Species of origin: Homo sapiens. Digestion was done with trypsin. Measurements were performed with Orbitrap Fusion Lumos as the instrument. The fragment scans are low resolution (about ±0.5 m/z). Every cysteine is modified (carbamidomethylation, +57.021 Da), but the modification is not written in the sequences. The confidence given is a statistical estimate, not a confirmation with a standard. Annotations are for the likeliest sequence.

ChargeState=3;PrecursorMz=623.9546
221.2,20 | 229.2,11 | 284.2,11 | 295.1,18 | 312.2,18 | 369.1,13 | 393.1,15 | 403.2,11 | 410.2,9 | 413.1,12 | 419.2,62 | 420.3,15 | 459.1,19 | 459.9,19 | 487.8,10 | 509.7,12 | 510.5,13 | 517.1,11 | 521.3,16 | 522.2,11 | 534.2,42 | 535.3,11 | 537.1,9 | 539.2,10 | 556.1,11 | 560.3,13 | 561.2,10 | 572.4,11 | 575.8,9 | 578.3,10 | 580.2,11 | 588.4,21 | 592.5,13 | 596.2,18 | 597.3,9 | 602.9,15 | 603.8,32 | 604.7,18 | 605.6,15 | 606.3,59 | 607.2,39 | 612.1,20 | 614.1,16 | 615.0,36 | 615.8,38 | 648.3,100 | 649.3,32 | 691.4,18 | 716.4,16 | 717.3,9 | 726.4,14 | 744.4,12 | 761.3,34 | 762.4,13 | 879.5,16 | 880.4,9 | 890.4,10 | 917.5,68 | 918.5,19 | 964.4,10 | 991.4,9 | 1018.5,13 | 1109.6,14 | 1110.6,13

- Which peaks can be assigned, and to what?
  419.2: y3 +PM[Oxidation]R
534.2: y4 +D
648.3: y5 +N
761.3: y6 +L
890.4: y7 +E
991.4: y8 +T
716.4: b6
879.5: b7 +Y
1109.6: b9 +TE
612.1: b10 2+ +L
726.4: b12 2+ +ND
602.9: b10-H2O 2+
420.3: y3 M+1
535.3: y4 M+1
649.3: y5 M+1
717.3: b6 M+1
762.4: y6 M+1
880.4: b7 M+1

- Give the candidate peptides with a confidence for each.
  1. KEICNAYTELNDPM[Oxidation]R (99%)

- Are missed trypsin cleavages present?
  1 missed: after K1.

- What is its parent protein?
  Lysine--tRNA ligase (KARS1, Q15046), residues 493 to 507.

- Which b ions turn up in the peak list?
  b6, b7, b9, b10 and b12.